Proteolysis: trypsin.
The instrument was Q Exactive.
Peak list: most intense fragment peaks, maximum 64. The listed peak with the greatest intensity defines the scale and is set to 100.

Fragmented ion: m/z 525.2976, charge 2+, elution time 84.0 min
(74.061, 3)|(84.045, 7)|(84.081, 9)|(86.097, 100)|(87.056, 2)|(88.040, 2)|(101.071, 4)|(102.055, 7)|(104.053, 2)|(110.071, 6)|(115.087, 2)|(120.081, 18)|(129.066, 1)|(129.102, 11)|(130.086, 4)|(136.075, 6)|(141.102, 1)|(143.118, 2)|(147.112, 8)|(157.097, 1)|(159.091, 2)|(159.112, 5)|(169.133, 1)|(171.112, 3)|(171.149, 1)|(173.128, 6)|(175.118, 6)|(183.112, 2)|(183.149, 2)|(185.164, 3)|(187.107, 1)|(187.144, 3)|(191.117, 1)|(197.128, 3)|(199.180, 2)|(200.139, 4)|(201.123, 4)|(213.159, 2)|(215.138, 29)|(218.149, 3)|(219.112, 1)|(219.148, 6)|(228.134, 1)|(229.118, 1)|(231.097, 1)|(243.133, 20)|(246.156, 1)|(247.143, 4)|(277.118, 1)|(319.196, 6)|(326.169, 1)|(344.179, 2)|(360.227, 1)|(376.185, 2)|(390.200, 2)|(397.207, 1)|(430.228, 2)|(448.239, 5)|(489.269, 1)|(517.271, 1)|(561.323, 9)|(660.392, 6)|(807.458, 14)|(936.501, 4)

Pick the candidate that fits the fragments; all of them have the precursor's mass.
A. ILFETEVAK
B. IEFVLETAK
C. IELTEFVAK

Which one? B, IEFVLETAK. Count of matched b and y ions: 3 for A, 11 for B and 5 for C.

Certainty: 0.99
Labelled peaks: y1+ 147.11, y2+ 218.15, y3+ 319.20, y4+ 448.24, y5+ 561.32, y6+ 660.39, y7+ 807.46, y8+ 936.50, b2+ 243.13, b3+ 390.20, b4+ 489.27, y1-H2O+ 129.10, y1-NH3+ 130.09, y2-H2O+ 200.14, y2-NH3+ 201.12, y4-H2O+ 430.23, a2+ 215.14, internal VL-CO 185.16, internal VL 213.16, internal FV-CO 219.15, internal ET 231.10, internal FV 247.14, internal EF 277.12, internal LET-H2O 326.17, internal LET 344.18, internal FVL 360.23, internal EFV 376.19, Imm-T 74.06, Imm-E-H2O 84.05, Imm-K-NH3 84.08, Imm-L/I 86.10, Imm-E 102.06, Imm-F 120.08